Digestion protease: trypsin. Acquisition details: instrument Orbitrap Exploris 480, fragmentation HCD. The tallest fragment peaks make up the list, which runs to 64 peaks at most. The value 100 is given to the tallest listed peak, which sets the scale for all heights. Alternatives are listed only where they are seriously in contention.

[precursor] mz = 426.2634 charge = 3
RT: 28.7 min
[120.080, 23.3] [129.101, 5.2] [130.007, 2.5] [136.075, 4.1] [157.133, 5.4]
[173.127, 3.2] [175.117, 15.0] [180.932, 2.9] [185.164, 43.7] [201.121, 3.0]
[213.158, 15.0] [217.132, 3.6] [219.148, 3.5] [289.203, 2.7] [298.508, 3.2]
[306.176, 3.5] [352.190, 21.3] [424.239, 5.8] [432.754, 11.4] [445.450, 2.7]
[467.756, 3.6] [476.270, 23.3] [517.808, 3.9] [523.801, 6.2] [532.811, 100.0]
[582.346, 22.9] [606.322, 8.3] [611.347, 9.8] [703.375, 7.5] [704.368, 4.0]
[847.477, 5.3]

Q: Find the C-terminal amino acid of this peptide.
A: Arginine, i.e. R.

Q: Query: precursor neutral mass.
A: 1275.768 Da [(m/z − 1.00728) × 3].

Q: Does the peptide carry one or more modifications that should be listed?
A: The answer is no.

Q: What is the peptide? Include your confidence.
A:
1. LVISPRPPIER (very high)

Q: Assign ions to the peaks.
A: y1 175.117 | y5 611.347 | y5(2+) 306.176 | y7(2+) 432.754 | y8(2+) 476.270 | y9(2+) 532.811 | y10(2+) 582.346 | b2 213.158 | y7-17 847.477 | y7-17(2+) 424.239 | y8-17(2+) 467.756 | y9-18(2+) 523.801 | a2 185.164 | int(IS-28) 173.127 | int(IS) 201.121

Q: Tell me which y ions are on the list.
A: y1, y5, y7, y8, y9 and y10.

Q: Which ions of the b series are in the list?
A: b2.